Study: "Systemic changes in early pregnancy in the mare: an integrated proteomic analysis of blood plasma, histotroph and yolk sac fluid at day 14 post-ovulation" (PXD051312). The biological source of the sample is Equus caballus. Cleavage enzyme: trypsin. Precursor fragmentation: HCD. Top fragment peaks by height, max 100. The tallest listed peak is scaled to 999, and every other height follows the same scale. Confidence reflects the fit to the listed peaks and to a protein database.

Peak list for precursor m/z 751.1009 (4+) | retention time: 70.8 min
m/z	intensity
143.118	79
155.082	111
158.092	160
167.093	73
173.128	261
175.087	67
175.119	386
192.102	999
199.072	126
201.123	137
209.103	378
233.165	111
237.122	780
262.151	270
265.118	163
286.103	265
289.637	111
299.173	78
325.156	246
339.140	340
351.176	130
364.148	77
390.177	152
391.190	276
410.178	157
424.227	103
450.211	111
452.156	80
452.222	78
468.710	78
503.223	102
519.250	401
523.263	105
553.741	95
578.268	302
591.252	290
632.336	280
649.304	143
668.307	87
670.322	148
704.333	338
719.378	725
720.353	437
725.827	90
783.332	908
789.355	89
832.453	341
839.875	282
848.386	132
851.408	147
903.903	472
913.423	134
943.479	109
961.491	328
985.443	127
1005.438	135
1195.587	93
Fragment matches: 175.119 (y1); 262.151 (y2); 391.190 (y3); 519.250 (y4); 632.336 (y5); 719.378 (y6); 832.453 (y7); 961.491 (y8); 1195.587 (y10); 299.173 (b4); 668.307 (b12(2+)); 725.827 (b13(2+)); 783.332 (b14(2+)); 839.875 (b15(2+)); 903.903 (b16(2+)); 985.443 (b17(2+)); 351.176 (y6-18(2+)); 943.479 (y8-18); 158.092 (a3); 173.128 (int(LS-28)); 201.123 (int(LS)); 364.148 (int(YAE))
Ranking:
* GAGLQEEHRNQDDDIQYAELSLQESR	99%
Formula: C123H193N39O49